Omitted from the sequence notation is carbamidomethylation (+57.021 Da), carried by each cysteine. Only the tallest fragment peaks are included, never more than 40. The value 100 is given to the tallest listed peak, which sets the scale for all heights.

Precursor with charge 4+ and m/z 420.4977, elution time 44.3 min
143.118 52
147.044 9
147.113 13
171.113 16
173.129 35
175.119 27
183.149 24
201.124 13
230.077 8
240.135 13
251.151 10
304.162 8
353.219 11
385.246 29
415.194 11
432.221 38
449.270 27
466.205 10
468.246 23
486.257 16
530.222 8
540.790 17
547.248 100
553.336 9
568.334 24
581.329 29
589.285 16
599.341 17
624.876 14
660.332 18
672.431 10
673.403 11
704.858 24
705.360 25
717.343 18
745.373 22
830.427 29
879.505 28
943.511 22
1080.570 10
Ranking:
* YGIPIGAKPTNVHLAK, high
PTMs: none | Chemical formula: C78H127N21O20 | Calculated mass: 1677.9566 Da | Intensity explained: 12% | Cleavages seen: 5 of 15 | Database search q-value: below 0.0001 | Order taken from the database: Y1-I3, G6-K8, P9-A15
Annotated peaks: 147.113 (y_1 +K), 879.505 (y_8), 568.334 (y_11++ +GAK), 624.876 (y_12++ +I), 673.403 (y_13++ +P), 201.124 (y_2-NH3)
Another precursor seems to contribute: VAVNDVHLLQYNHR [z=4] - 171.113 (b_2), 175.119 (y_1), 589.285 (y_4), 717.343 (y_5), 830.427 (y_6), 943.511 (y_7), 1080.570 (y_8)

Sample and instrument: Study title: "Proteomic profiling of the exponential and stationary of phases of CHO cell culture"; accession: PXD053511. This sample is of Cricetulus griseus origin. Sample details: strain: CHO-K1GS (non-antibody producing); material: cell pellet; medium: CD FortiCHO with 4 mM L-glutamine; treatment: cycloheximide before harvest; dose: 100 µg/ml for 5 min; time: 96 h (exponential phase). Protease used: trypsin. For these measurements the instrument was Orbitrap Eclipse and fragmentation was done by HCD.